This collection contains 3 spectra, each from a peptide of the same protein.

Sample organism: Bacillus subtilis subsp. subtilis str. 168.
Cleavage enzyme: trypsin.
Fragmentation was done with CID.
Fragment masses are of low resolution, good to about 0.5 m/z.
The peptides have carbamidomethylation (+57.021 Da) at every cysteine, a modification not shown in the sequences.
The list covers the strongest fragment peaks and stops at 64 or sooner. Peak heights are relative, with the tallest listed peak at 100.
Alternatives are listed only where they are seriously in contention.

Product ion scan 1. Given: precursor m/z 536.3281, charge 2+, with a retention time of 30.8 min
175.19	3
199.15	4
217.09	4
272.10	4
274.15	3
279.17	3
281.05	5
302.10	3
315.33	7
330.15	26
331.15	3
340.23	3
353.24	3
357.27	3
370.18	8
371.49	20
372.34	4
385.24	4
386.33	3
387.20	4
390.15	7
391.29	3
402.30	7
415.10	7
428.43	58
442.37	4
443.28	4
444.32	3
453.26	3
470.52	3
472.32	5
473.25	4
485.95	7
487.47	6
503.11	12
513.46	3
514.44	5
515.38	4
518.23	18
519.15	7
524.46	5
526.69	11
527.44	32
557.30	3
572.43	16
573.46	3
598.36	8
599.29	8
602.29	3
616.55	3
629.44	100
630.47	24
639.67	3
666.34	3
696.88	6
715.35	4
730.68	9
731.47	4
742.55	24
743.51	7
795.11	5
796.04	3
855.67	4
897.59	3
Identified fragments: 175.19: y1, 274.15: y2, 402.30: y3, 515.38: y4, 572.43: y5, 629.44: y6, 742.55: y7, 855.67: y8, 428.43: y8^2, 217.09: b2, 330.15: b3, 443.28: b4, 557.30: b6, 897.59: b9, 385.24: y3-17, 199.15: b2-18, 302.10: a3, 472.32: a5, 527.44: parent-18^2, 573.46: y5 M+1, 630.47: y6 M+1, 743.51: y7 M+1
Suggested sequence: TDLIGGIKVR 99%

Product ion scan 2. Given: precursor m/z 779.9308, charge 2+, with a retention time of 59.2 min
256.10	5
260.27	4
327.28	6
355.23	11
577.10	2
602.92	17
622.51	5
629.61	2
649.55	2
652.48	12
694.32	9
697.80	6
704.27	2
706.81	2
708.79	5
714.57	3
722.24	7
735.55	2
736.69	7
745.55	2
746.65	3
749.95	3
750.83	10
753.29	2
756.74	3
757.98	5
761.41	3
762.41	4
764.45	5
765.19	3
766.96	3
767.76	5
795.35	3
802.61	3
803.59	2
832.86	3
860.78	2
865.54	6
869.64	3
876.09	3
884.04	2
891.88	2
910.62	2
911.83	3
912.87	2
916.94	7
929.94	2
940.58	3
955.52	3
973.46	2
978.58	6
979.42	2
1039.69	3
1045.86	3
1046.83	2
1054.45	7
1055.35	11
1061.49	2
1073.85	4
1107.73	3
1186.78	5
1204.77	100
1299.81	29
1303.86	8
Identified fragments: 260.27: y2, 649.55: y5, 764.45: y6, 865.54: y7, 978.58: y8, 1107.73: y9, 1204.77: y10, 602.92: y10^2, 1303.86: y11, 652.48: y11^2, 256.10: b3, 355.23: b4, 694.32: b7, 910.62: b9, 1039.69: b10, 1299.81: b12, 327.28: a4, 979.42: y8 M+1
Suggested sequence: AAIVPELTDEFIKL 99%

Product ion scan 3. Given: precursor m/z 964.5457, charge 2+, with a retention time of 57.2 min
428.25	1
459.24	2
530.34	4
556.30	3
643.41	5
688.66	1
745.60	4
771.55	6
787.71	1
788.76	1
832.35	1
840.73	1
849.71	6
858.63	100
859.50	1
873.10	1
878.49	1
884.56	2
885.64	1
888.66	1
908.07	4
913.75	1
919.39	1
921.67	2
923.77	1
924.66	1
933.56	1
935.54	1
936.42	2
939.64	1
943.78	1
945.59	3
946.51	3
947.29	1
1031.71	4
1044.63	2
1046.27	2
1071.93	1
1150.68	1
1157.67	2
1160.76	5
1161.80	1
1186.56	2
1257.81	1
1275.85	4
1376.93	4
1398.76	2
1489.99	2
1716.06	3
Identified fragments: 530.34: y5, 643.41: y6, 771.55: y7, 884.56: y8, 1031.71: y9, 1160.76: y10, 1275.85: y11, 1376.93: y12, 745.60: y13^2, 1716.06: y15, 858.63: y15^2, 908.07: y16^2, 1157.67: b10, 1398.76: b12, 849.71: y15-18^2, 885.64: y8 M+1, 1161.80: y10 M+1
Suggested sequence: IVPELTDEFIKLANVAR 99%

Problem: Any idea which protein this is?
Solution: ATP synthase subunit delta (atpH, P37811).

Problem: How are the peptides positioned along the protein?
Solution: AAIVPELTDEFIKL (86-99), IVPELTDEFIKLANVAR (88-104), TDLIGGIKVR (146-155).

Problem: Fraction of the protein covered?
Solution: covered=29; length=181 residues; coverage=16%